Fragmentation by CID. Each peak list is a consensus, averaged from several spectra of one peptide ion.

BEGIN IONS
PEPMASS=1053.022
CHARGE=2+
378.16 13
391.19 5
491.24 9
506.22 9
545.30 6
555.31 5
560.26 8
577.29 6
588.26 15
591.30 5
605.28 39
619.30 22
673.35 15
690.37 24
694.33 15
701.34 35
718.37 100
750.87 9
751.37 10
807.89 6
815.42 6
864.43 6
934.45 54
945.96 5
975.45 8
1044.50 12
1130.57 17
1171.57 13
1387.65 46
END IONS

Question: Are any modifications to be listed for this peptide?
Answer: Yes. Modification(s): carbamidomethylation on C8.

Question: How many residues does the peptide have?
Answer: 17 residues in total.

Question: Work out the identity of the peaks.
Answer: 378.16: b3; 391.19: int. YLN; 491.24: b4; 506.22: int. DYLN; 545.30: y4; 577.29: a5; 588.26: b5-NH3; 605.28: b5; 690.37: a6; 694.33: y11 2+; 701.34: b6-NH3; 718.37: b6; 750.87: y12 2+; 751.37: y12 2+ iso1; 807.89: y13 2+; 815.42: b7; 864.43: y14 2+; 934.45: y7; 945.96: y15 2+; 975.45: b8; 1044.50: p-NH3 2+; 1130.57: y9; 1171.57: b10; 1387.65: y11

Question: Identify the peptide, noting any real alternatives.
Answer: VDYLNLPC[+57.0215]PVPYEEIQR
Confidence in the match: 99%

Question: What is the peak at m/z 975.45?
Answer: Assignment for m/z 975.45: b8, i.e. the first 8 residues (VDYLNLPC), charge 1+.